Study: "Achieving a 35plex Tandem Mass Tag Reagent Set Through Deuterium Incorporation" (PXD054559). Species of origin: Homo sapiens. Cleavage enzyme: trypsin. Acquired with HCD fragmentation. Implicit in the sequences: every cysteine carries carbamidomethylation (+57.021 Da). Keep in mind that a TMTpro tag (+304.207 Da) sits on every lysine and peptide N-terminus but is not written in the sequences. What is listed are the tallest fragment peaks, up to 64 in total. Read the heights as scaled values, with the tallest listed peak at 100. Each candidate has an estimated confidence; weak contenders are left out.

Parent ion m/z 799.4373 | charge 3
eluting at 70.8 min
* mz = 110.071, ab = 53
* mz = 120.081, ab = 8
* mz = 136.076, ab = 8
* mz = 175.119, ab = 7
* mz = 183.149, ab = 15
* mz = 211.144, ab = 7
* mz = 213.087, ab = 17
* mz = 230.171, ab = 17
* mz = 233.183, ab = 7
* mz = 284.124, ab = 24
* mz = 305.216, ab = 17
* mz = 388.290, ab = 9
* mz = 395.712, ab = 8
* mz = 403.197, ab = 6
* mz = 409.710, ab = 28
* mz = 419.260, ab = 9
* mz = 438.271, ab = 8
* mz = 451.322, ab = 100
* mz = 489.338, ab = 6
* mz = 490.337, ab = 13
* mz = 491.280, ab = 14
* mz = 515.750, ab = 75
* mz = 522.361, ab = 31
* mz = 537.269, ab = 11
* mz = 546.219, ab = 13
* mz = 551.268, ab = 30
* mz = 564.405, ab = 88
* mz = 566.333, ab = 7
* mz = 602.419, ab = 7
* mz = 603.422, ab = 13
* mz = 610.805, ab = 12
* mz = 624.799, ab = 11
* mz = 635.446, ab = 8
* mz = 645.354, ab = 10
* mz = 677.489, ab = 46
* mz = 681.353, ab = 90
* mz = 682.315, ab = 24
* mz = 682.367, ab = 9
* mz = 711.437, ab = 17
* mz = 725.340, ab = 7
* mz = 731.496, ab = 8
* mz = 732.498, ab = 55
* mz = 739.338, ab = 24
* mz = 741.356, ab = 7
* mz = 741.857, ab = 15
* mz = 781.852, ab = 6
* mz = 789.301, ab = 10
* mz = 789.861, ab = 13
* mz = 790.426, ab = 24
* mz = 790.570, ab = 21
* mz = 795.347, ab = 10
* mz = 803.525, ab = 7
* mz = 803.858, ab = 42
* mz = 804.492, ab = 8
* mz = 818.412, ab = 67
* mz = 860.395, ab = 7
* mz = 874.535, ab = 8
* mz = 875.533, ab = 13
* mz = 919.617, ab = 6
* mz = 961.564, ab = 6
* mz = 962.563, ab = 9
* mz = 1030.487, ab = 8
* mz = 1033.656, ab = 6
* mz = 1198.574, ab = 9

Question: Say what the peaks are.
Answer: y1 +K 451.32 | y2 +L 564.41 | y3 +I 677.49 | y4 +L 790.57 | y5 +E 919.62 | y6 +N 1033.66 | b1 +N 419.26 | b2 +F 566.33 | b3 +D 681.35 | b4 +H 818.41 | b4++ 409.71 | b6 +PD 1030.49 | b6++ 515.75 | b7++ +A 551.27 | b8++ +F 624.80 | b9++ +D 682.32 | b10++ +N 739.34 | b11++ +E 803.86 | b12++ +L 860.40 | b11-NH3++ 795.35 | int PD 213.09 | int PDA 284.12 | int PDAFD 546.22 | Imm-H 110.07 | Imm-F 120.08 | cleaved tag 305.22

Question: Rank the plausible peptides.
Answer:
- NFDHPDAFDNELILK (confidence 90%)

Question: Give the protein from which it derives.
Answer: Uridine-cytidine kinase 2 (UCK2, Q9BZX2), residues 82 to 96.